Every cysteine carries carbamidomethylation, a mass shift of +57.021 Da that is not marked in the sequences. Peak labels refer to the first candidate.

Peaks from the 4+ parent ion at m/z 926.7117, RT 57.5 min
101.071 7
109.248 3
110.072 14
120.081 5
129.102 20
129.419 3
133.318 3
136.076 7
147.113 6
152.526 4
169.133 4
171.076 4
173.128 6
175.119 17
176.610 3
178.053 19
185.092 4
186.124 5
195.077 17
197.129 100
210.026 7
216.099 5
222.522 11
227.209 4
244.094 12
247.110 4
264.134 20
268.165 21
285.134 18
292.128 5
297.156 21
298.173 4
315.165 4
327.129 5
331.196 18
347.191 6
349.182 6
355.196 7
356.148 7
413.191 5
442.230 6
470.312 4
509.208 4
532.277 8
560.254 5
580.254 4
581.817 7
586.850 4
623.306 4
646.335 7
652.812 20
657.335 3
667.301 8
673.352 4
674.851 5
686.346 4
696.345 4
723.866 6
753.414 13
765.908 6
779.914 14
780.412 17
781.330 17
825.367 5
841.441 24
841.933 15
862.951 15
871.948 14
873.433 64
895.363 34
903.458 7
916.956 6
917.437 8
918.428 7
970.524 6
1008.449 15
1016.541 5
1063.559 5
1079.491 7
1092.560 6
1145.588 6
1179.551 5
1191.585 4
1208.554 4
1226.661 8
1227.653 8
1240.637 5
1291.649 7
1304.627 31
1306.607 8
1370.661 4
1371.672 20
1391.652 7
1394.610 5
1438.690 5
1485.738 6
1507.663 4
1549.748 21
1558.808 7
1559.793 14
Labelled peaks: 101.071 (imm Q), 110.072 (imm H), 175.119 (y1), 216.099 (internal GSA), 268.165 (internal GPL), 297.156 (internal PAQ), 298.173 (internal VTP), 315.165 (internal VTN), 349.182 (y3), 355.196 (b9^3), 470.312 (b4), 509.208 (y4), 532.277 (b9^2), 560.254 (y11-NH3^2), 580.254 (y5), 581.817 (b10^2), 646.335 (b11^2), 652.812 (y13^2), 674.851 (b12^2), 779.914 (b14^2), 780.412 (b7-NH3), 781.330 (y8), 862.951 (b16-H2O^2), 871.948 (b16^2), 895.363 (y9), 1008.449 (y10), 1063.559 (b9), 1145.588 (b10-NH3), 1191.585 (b23-NH3^2), 1291.649 (b11), 1304.627 (y13), 1391.652 (y14), 1558.808 (b14)
Top hit: LRVTPTEEHVEGPLPSPVTNGTSPAQLNGGSACSSR with an M+1 precursor
Probability correct: 90%
Could also be: nothing close
Molecular formula: C154H252N48O56S
Monoisotopic mass: 3701.8068 Da
Backbone bonds with an ion: 16 of 35
From protein: Na(+)/H(+) exchange regulatory cofactor NHE-RF2 (NHERF2, Q15599)
Measured neutral mass: 3702.818 Da (M+1 peak)

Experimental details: The sample was sourced from Homo sapiens. Sample details: material: colon tissue; method: LC-MS/MS, Q Exactive HF. Proteolytic enzyme: trypsin. Ion dissociation was performed by HCD.